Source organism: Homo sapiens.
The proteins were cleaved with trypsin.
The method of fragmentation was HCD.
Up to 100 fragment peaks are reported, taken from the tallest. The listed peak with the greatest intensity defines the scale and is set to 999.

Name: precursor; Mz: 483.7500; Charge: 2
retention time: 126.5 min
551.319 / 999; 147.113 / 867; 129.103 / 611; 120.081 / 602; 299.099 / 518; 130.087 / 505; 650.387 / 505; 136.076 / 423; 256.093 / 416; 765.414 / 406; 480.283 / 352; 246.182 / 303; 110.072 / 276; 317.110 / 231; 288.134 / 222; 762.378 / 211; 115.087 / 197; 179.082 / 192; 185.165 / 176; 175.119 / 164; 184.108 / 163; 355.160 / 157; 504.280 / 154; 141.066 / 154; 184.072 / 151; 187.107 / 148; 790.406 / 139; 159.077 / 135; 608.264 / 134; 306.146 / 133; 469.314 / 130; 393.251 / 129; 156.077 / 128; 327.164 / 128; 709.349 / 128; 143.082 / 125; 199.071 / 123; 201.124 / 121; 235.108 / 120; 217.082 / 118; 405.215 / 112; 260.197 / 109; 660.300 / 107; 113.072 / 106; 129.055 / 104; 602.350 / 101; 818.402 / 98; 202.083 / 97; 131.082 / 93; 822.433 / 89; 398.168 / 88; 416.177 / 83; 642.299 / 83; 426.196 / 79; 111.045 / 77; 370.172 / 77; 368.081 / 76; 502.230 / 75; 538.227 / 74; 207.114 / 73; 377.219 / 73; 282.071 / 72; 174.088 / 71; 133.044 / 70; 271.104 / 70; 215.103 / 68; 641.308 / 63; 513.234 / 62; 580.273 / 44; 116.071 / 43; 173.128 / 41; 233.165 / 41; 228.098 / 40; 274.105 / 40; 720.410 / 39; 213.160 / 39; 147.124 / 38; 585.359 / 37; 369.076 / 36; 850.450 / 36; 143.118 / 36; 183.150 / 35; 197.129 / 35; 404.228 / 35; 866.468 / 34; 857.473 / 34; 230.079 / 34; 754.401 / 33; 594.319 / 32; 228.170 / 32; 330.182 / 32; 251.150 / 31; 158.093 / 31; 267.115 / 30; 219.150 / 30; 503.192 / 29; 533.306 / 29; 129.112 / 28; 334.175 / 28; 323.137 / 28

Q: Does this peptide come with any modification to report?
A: Yes, the peptide carries carbamylation on the N-terminus.

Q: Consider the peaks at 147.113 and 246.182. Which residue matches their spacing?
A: gap=99.069; residue=valine (V); residue mass=99.068

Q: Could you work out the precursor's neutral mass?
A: Using (m/z − 1.00728) × 2, the mass is 965.485 Da.

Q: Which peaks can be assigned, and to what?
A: y1 +K at 147.113 | y2 +V at 246.182 | y3 +F at 393.251 | y4 +S at 480.283 | y5 +A at 551.319 | y6 +V at 650.387 | y7 +D at 765.414 | y8 +T at 866.468 | b2 +(carb)-GT at 202.083 | b3 +D at 317.110 | b4 +V at 416.177 | y1-18 at 129.103 | y1-17 at 130.087 | y2-18 at 228.170 | y5-18 at 533.306 | b2-18 at 184.072 | b3-18 at 299.099 | b4-18 at 398.168 | a2 at 174.088 | int(AS-28) at 131.082 | int(AS-18) at 141.066 | int(AS) at 159.077 | int(DV-28) at 187.107 | int(TD-18) at 199.071 | int(SF-28) at 207.114 | int(DV) at 215.103 | int(TD) at 217.082 | int(SF) at 235.108 | int(ASF-18) at 288.134 | int(ASF) at 306.146 | int(SFV) at 334.175 | int(VASF) at 405.215 | F immonium at 120.081

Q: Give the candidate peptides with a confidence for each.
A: (carb)-GTDVASFVK
Certainty: near certain, 99%

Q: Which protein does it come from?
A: Dual specificity mitogen-activated protein kinase kinase 6 (MAP2K6, P52564), residues 321 to 329.

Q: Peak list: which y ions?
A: y1, y2, y3, y4, y5, y6, y7 and y8.